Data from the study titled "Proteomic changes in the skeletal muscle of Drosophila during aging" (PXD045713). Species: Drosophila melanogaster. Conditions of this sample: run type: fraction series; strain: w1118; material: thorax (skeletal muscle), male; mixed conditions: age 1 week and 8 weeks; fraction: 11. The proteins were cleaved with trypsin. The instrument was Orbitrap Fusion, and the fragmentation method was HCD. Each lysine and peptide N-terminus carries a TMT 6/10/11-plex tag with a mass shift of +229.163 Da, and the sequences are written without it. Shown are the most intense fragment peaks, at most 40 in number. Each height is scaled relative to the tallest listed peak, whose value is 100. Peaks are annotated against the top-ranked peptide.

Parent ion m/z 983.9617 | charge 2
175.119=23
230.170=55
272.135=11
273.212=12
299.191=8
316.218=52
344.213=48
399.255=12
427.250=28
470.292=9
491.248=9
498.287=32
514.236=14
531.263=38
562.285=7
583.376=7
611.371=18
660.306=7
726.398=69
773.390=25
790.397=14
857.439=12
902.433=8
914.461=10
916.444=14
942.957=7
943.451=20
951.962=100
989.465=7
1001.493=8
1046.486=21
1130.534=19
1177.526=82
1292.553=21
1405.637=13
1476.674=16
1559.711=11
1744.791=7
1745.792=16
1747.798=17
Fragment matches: 951.962 [parent-CH4SO²⁺], 1177.526 [y10], 726.398 [b5-CH4SO], 230.170 [intact tag], 316.218 [a1], 344.213 [b1], 531.263 [y4], 498.287 [b3-CH4SO], 427.250 [b2-CH4SO], 773.390 [y6], 175.119 [y1], 1046.486 [y9], 1292.553 [y11], 1130.534 [b9-CH4SO], 611.371 [b4-CH4SO], 1476.674 [y13], 514.236 [y4-NH3], 790.397 [b5], 1405.637 [y12], 857.439 [b6-CH4SO], 272.135 [y2-NH3], 1559.711 [y14-CH4SO], 914.461 [b7-CH4SO], 491.248 [b2], 902.433 [y7], 1001.493 [b8-CH4SO], 989.465 [y8], 660.306 [y5], 562.285 [b3]
Candidate: NM(+15.99)ALDMGSELENQNR
Reliability: 99%
Also possible: n/a
Modifications: oxidation on M2 | Error: +0.1 ppm | Species: Drosophila melanogaster | Stretches of unproven order: N12-N14